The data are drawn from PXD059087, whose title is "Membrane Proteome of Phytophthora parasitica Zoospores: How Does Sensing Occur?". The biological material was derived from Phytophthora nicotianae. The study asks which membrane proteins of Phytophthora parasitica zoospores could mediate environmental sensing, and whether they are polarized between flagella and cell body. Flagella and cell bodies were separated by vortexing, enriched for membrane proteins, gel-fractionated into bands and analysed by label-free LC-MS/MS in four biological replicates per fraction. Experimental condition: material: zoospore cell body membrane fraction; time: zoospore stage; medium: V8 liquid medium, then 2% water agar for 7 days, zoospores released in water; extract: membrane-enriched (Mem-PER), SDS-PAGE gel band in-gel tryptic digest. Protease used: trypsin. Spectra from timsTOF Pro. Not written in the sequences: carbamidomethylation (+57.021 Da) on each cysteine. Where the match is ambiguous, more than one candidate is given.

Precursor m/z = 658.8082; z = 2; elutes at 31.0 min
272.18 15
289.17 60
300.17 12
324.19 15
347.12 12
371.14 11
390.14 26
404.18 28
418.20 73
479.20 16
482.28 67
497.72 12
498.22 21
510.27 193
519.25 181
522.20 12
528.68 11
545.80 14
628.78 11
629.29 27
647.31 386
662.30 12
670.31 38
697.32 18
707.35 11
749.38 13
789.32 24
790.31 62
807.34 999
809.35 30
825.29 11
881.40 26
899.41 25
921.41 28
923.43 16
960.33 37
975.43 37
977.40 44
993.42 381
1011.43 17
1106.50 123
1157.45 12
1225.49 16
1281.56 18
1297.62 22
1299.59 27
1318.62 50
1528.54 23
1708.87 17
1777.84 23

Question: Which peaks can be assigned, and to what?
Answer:
  807.34 y7
  647.31 y6
  993.42 y8
  510.27 b4
  519.25 y5
  1106.50 y9
  418.20 y4
  482.28 a4
  790.31 y7-NH3
  289.17 y3
  670.31 b5
  975.43 y8-H2O
  404.18 y7^2+
  881.40 b7-H2O
  899.41 b7
  789.32 y7-H2O
  1011.43 b8-NH3
  324.19 b3
  347.12 internal WC

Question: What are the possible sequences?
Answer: [-17.0265]-QVLWCQTEGGR (prob. 0.99)

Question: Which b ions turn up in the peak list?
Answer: b3, b4, b5 and b7.

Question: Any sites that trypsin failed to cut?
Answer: Zero missed sites.

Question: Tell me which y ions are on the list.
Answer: y3, y4, y5, y6, y7, y8 and y9.